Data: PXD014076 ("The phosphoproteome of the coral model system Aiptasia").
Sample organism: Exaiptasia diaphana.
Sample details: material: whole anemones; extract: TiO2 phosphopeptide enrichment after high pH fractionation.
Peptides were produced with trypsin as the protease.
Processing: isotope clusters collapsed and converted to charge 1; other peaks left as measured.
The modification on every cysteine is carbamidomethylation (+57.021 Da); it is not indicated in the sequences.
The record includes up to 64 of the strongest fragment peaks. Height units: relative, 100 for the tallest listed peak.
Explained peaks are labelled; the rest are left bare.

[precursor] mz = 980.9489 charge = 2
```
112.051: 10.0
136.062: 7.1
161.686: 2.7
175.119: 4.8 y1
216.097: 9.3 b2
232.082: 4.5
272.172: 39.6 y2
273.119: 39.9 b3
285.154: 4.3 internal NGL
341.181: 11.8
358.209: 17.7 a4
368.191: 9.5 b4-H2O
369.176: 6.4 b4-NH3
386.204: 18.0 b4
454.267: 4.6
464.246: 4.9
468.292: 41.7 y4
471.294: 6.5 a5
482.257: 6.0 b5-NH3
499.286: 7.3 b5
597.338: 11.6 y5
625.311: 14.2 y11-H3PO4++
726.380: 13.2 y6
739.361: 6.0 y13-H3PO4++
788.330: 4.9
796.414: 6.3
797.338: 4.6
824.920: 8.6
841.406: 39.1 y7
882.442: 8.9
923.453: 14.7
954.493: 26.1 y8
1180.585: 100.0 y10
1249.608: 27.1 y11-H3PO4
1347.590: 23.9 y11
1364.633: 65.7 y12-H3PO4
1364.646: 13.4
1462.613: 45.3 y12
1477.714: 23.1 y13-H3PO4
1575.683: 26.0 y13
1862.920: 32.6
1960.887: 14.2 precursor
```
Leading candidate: TNGLLDS(+79.97)PELDEEPVPR (0.99)
Modified residues: phosphorylation on S7 | Calculated mass: 1959.8827 Da | Precursor mass error: +0.3 ppm | Share of listed intensity explained: 82% | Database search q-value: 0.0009 | Protein match: CAP-Gly domain-containing protein (A0A913WSX0) | Protein positions: 1692-1708 | Species: Exaiptasia diaphana